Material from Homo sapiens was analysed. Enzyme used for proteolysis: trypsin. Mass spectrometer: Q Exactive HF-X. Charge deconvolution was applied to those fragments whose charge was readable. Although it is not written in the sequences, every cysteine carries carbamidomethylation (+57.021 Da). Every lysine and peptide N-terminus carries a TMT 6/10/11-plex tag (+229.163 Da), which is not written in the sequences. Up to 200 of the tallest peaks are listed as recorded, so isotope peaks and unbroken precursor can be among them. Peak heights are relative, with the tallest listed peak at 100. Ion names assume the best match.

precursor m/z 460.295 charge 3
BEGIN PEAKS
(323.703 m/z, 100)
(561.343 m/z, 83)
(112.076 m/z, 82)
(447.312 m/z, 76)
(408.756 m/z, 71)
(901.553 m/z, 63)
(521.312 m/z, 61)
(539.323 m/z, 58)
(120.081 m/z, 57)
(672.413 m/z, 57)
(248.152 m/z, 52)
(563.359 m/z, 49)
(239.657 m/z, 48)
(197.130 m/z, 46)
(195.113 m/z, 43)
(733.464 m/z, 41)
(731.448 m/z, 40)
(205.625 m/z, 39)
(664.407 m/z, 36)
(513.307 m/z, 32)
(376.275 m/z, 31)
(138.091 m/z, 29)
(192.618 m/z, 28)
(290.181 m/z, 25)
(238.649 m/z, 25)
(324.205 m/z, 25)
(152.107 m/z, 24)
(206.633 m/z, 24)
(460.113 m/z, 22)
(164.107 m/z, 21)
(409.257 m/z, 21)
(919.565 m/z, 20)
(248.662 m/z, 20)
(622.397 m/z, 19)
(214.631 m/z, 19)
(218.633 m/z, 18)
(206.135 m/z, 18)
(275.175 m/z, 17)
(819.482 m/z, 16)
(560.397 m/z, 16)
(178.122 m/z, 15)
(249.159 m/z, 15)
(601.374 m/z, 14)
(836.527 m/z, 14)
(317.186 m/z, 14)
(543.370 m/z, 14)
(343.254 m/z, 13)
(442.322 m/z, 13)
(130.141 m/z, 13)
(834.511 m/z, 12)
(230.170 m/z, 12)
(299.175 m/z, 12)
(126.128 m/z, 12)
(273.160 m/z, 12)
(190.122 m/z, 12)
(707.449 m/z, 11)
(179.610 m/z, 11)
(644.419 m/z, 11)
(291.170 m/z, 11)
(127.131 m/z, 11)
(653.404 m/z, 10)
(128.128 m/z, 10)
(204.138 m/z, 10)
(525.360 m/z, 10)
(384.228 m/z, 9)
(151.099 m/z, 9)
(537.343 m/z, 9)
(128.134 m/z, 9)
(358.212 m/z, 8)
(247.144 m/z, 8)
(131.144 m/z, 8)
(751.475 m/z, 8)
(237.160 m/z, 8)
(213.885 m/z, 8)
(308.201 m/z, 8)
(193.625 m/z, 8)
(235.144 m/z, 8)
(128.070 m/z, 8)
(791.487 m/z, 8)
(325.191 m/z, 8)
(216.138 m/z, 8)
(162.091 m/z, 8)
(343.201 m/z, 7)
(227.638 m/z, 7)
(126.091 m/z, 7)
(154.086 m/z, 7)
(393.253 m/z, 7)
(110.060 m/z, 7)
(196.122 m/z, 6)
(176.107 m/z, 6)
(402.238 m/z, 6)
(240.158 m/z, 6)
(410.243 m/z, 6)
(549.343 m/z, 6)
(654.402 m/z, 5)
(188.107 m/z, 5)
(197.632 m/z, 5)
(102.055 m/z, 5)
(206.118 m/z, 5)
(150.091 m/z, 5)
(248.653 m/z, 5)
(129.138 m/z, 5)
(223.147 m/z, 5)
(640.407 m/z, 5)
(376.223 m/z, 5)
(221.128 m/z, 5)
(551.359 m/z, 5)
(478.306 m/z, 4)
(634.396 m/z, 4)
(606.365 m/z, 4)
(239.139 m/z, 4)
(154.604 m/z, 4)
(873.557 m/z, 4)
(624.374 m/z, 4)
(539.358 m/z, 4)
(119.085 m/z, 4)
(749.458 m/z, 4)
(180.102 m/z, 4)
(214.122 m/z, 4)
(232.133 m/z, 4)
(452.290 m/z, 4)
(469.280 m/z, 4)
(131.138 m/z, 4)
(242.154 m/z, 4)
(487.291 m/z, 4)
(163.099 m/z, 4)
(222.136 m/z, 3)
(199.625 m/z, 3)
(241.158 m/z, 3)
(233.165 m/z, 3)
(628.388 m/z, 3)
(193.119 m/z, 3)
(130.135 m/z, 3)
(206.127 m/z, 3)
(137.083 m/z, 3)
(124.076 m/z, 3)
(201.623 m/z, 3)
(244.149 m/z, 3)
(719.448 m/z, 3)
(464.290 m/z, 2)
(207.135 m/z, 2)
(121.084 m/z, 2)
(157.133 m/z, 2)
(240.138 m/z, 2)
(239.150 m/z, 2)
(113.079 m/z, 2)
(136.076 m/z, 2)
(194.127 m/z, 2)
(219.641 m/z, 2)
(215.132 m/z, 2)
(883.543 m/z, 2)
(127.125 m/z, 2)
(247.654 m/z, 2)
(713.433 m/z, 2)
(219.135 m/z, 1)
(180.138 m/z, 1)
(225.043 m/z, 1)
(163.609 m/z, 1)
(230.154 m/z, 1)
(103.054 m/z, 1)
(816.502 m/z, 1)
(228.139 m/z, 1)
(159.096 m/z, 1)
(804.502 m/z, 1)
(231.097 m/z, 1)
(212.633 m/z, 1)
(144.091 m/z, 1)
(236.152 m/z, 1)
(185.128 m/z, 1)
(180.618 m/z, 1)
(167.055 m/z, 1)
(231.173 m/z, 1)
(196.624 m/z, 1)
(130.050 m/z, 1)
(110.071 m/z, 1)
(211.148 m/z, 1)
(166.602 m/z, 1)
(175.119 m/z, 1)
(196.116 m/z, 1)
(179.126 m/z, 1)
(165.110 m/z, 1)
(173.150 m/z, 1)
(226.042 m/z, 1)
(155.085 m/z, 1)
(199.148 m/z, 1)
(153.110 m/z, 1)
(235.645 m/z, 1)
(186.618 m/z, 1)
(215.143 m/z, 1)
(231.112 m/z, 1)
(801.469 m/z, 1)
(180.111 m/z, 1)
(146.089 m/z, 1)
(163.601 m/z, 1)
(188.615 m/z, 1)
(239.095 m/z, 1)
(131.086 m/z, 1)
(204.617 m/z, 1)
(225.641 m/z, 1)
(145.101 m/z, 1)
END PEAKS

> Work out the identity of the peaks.
102.055 Imm-E, 120.081 Imm-F, 121.084 Imm-F+i, 126.128 reporter ion, 127.125 reporter ion, 127.131 reporter ion, 128.128 reporter ion, 128.134 reporter ion, 129.138 reporter ion, 130.135 reporter ion, 130.141 reporter ion, 131.138 reporter ion, 131.144 reporter ion, 230.170 whole tag, 231.173 whole tag+i, 343.254 b1, 376.275 y1, 410.243 y5-NH3²⁺, 442.322 b2, 447.312 y2, 469.280 y6²⁺, 525.360 b3-H2O, 543.370 b3, 560.397 y3, 644.419 a4, 672.413 b4, 791.487 a5, 801.469 b5-H2O, 819.482 b5

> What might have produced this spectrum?
LVTEFLAK (99%)

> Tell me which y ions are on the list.
y1, y2, y3 and y6.

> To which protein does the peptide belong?
All-trans-retinol dehydrogenase [NAD(+)] ADH7 (ADH7, P40394), residues 343 to 350.